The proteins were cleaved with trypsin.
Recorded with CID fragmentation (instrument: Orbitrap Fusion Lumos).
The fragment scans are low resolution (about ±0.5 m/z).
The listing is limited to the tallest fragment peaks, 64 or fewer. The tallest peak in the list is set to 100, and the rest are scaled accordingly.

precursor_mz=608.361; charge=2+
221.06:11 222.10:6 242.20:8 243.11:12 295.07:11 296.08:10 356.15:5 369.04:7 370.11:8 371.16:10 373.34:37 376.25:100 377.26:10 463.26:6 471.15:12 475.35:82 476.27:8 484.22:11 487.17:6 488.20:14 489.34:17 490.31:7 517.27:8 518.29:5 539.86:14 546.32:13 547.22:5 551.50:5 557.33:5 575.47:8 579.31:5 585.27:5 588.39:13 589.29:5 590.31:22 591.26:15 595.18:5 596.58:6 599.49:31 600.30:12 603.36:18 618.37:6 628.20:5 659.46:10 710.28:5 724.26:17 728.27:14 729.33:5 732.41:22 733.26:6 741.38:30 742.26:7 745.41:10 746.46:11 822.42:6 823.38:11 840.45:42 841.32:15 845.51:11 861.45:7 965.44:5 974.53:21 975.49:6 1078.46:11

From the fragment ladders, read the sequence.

Precursor neutral mass is 1214.707 Da (m/z 608.361, charge state 2+).

Series: y; read from: C-terminus; start: water plus a proton (19.018):
y1 376.25: +357.23 = K(+229.16)
y2 475.35: +99.10 = V
y3 546.32: +70.97 = A
y4 603.36: +57.04 = G
y5 732.41: +129.05 = E
y6 845.51: +113.10 = L/I
y7 974.53: +129.02 = E
Last y ion to MH+: 241.18 = possibly L/I + Q

The b series is read from the N-terminus and starts from a proton (1.007):
b2 242.20: +241.19 = possibly L/I + Q
b3 371.16: +128.96 = E
b4 484.22: +113.06 = L/I
b ion 741.38: +257.16 = possibly A + W, or C(+57.02) + P, or E + Q, or R + T
b ion 840.45: +99.07 = V
What is left from the last b ion to MH+ less water: 357.25 = K(+229.16)

Putting the steps together: [241.19 Da]ELEGAVK(tmt). This is not a full sequence. L = Leu or Ile.

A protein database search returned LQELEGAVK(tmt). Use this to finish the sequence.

Gap 241.19 -> LQ (241.143)
The peptide's calculated mass is 1214.707 Da.

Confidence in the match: 99%
Interpreted peaks:
m/z 376.25: y(1) +K(tmt)
m/z 475.35: y(2) +V
m/z 546.32: y(3) +A
m/z 603.36: y(4) +G
m/z 732.41: y(5) +E
m/z 845.51: y(6) +L
m/z 974.53: y(7) +E
m/z 242.20: b(2) +LQ
m/z 371.16: b(3) +E
m/z 484.22: b(4) +L
m/z 741.38: b(7) +EGA
m/z 840.45: b(8) +V
m/z 724.26: b(7)-NH3
m/z 822.42: b(8)-H2O
m/z 823.38: b(8)-NH3
m/z 599.49: prec-H2O++
m/z 377.26: y(1) 13C
m/z 476.27: y(2) 13C
m/z 547.22: y(3) 13C
m/z 733.26: y(5) 13C
m/z 742.26: b(7) 13C
m/z 841.32: b(8) 13C
m/z 975.49: y(7) 13C